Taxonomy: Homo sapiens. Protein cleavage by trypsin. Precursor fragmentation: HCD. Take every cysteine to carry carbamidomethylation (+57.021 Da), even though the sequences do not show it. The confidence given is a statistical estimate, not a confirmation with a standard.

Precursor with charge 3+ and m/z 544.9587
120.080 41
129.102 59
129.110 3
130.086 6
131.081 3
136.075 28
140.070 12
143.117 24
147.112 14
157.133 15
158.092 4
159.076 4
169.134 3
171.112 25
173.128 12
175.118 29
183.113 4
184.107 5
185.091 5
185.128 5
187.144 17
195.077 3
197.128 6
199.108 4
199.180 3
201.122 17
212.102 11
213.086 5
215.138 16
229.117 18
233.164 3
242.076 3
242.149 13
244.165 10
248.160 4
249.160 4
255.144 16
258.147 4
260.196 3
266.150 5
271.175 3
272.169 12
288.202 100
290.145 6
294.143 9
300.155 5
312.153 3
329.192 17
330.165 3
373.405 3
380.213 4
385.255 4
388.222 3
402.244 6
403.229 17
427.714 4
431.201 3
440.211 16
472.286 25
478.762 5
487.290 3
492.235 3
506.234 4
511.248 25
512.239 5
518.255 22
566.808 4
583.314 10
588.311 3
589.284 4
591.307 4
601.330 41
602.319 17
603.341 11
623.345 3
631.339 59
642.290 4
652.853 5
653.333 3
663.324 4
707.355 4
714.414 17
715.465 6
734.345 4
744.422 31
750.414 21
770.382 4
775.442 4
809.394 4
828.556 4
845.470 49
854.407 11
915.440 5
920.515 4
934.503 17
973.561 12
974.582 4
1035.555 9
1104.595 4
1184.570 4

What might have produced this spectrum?
QTVEAMKTILDDLR
Conf.: firm, 99%
Runners-up: n/a

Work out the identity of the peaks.
y2 at 288.202 | y5 at 631.339 | y7 at 845.470 | y6 at 744.422 | y1 at 175.118 | b5-H2O at 511.248 | y4 at 518.255 | y3 at 403.229 | b4-H2O at 440.211 | y8 at 973.561 | b2-H2O at 212.102 | b5-NH3 at 512.239 | internal VEA at 300.155 | b2-NH3 at 213.086 | b7-H2O at 770.382 | b6-H2O at 642.290 | y1-NH3 at 158.092 | y9 at 1104.595 | y2-NH3 at 271.175 | b3-NH3 at 312.153 | internal TVE at 330.165 | y8^2 at 487.290

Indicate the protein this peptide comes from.
Inter-alpha-trypsin inhibitor heavy chain H2 (ITIH2, P19823), residues 328 to 341.

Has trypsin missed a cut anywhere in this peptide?
Total missed: 1 (after K7).

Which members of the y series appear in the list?
y1, y2, y3, y4, y5, y6, y7, y8 and y9.

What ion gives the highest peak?
The ion observed at m/z 288.202 is y2. It represents the last 2 residues (LR), charge 1+.